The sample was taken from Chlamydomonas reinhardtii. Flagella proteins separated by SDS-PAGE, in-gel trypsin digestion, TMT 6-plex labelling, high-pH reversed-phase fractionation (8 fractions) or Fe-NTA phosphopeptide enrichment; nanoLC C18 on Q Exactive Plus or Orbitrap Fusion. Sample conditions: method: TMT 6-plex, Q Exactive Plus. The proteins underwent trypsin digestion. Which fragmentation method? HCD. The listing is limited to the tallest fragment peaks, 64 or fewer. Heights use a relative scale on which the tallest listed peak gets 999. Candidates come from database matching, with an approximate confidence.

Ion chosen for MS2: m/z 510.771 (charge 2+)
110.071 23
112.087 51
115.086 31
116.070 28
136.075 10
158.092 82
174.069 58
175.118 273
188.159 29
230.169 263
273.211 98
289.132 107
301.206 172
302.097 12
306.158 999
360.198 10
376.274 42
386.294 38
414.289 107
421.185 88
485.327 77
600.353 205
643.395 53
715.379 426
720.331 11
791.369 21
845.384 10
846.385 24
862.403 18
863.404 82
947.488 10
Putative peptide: (+229.16)-ALADDMR
How sure: 99%
Mods: a TMT 6/10/11-plex tag on the N-terminus | Matched intensity: 87% | Source protein: Uncharacterized protein (CHLRE_09g395769v5, A0A2K3DEL0) | Residues: 733-739 | Organism: Chlamydomonas reinhardtii
Ion assignments:
y2: 306.158
b5: 715.379
y1: 175.118
intact tag: 230.169
b4: 600.353
b1: 301.206
b2: 414.289
y2-NH3: 289.132
a1: 273.211
y3: 421.185
y1-NH3: 158.092
b3: 485.327
immonium R-NH3: 112.087
a2: 386.294
internal-ADD: 302.097
y6: 720.331